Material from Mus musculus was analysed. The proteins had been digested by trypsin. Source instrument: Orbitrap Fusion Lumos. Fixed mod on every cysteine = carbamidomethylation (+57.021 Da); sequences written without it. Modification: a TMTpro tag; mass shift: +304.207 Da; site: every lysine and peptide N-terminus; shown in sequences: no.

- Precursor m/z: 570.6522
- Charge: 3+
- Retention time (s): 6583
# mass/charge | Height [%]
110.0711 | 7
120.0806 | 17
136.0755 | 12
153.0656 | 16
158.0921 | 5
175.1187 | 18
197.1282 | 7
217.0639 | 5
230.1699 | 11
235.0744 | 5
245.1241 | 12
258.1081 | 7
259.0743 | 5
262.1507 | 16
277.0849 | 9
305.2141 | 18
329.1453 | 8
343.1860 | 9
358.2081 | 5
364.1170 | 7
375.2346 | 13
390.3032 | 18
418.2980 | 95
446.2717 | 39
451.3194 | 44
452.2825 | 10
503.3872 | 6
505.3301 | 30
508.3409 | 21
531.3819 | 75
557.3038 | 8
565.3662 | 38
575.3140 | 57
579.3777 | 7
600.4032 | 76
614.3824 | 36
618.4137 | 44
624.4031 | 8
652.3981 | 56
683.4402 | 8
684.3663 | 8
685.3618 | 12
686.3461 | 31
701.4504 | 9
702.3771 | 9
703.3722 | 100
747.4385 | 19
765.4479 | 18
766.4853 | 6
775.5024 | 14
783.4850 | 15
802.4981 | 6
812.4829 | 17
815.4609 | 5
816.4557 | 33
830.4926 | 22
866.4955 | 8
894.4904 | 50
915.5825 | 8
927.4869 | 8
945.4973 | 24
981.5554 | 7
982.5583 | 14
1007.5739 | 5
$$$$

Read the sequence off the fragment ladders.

Given a precursor m/z of 570.6522 and a charge of 3+, the neutral mass equals 1708.935 Da.

y-ion ladder, read starting at the C-terminus, from H2O plus a proton (19.018):
y1 175.1187: +156.1009 = R
y2 262.1507: +87.0320 = S
y3 375.2346: +113.0839 = L/I
y4 446.2717: +71.0371 = A
y5 575.3140: +129.0423 = E
y6 703.3722: +128.0582 = Q
y7 816.4557: +113.0835 = L/I
y8 945.4973: +129.0416 = E
Last y ion to MH+: 764.44 = a stretch of undetermined residues

b ladder, read from the N-terminal end, beginning with a proton (1.007):
b1 418.2980: +417.2907 = L/I with the terminal +304.21
b2 531.3819: +113.0839 = L/I
b3 618.4137: +87.0318 = S
b4 765.4479: +147.0342 = M(+15.99)
b5 894.4904: +129.0425 = E
b6 1007.5739: +113.0835 = L/I

Result: LLSM[Oxidation]ELQEALSR, 1708.935 Da (calculated). Note that the steps do not separate L from I.

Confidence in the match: 99%
Peak identities: y_1-NH3 (158.0921), y_1 (175.1187), int SM[Oxidation]-H2O (217.0639), int SM[Oxidation] (235.0744), y_2-NH3 (245.1241), int QE (258.1081), int M[Oxidation]E-H2O (259.0743), y_2 (262.1507), int M[Oxidation]E (277.0849), cleaved tag (305.2141), int QEA (329.1453), y_6-H2O++ (343.1860), y_3-NH3 (358.2081), int SM[Oxidation]E (364.1170), y_3 (375.2346), a_1 (390.3032), b_1 (418.2980), y_4 (446.2717), a_2 (503.3872), b_2 (531.3819), y_5-H2O (557.3038), y_5 (575.3140), b_3-H2O (600.4032), b_3 (618.4137), y_6-H2O (685.3618), y_6-NH3 (686.3461), b_4-CH4SO (701.4504), y_6 (703.3722), b_4-H2O (747.4385), b_4 (765.4479), y_7 (816.4557), b_5-CH4SO (830.4926), a_5 (866.4955), b_5 (894.4904), y_8-H2O (927.4869), y_8 (945.4973), b_6 (1007.5739)